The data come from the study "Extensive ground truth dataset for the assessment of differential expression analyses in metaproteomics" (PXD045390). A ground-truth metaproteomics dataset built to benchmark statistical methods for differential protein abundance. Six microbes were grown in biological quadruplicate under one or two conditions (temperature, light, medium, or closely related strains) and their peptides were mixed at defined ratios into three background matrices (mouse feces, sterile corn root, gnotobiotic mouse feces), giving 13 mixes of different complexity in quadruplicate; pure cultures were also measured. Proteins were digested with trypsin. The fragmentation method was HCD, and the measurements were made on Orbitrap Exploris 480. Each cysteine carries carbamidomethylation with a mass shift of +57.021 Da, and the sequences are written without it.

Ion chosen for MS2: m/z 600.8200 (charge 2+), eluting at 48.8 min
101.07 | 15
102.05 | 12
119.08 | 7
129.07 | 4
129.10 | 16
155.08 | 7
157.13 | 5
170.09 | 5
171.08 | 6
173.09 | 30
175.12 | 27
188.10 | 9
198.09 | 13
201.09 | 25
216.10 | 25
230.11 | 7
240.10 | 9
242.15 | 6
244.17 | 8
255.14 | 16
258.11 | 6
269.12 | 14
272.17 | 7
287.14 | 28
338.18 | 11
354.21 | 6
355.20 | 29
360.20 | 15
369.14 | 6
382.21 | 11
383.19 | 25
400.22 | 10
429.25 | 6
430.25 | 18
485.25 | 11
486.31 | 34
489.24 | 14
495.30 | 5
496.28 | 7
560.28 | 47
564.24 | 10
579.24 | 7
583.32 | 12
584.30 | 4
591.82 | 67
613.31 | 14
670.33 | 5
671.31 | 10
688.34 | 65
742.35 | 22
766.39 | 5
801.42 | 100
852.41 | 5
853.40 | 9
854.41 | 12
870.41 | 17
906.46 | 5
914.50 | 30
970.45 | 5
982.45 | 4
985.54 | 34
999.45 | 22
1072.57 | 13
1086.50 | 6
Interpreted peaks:
ion	m/z
y1 +R	175.12
y3 +GQ	360.20
y4 +E	489.24
y5 +A	560.28
y6 +Q	688.34
y7 +L	801.42
y8 +I	914.50
y9 +A	985.54
y10 +S	1072.57
b2 +QS	216.10
b3 +A	287.14
b4 +I	400.22
y6-H2O	670.33
y6-NH3	671.31
b2-H2O	198.09
b3-H2O	269.12
b4-H2O	382.21
b4-NH3	383.19
b5-H2O	495.30
b5-NH3	496.28
a1	101.07
a2	188.10
parent-H2O^2	591.82
AEG-H2O internal	240.10
LQ internal	242.15
AEG internal	258.11
E immonium	102.05
Ranking:
1) QSAILQAEGQR	0.99
Modifications: none
Precursor error: -0.3 ppm
Explained intensity: 59%
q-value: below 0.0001
Precursor neutral mass: 1199.625 Da
Likely co-fragmented peptide: AEEQEQFYR [z=2] - b2 201.09, y2 338.18, y4 613.31, y5 742.35, y6 870.41, y7 999.45